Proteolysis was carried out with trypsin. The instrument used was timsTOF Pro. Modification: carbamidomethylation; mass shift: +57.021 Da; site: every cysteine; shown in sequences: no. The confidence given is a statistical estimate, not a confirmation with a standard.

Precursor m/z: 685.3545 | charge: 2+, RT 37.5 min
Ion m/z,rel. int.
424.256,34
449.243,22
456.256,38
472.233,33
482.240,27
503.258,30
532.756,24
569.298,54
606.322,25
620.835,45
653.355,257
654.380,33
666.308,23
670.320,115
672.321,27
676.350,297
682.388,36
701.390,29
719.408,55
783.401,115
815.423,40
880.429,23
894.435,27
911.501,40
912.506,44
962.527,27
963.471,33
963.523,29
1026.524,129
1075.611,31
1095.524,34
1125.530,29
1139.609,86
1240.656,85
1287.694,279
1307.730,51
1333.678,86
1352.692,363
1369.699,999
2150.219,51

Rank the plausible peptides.
ETLDKINM[Oxidation]YVK
P(correct): 99%
Could also be: none

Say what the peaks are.
  670.32 y5
  783.40 y6
  911.50 y7
  456.26 y7^2
  1026.52 y8
  1139.61 y9
  1240.66 y10
  620.84 y10^2
  606.32 y5-CH4SO
  719.41 y6-CH4SO
  424.26 y7-CH4SO^2
  962.53 y8-CH4SO
  1075.61 y9-CH4SO
  569.30 b5-H2O
  472.23 b8-H2O^2
  653.36 precursor-CH4SO^2
  676.35 precursor-H2O^2
  1369.70 precursor
  912.51 y7 iso1
  963.52 y8-CH4SO iso1

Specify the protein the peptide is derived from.
Thyroxine-binding globulin (LOC109063183, A0A9Q9V3N3, Cyprinus carpio), residues 161 to 171 (shared; other genes: 2).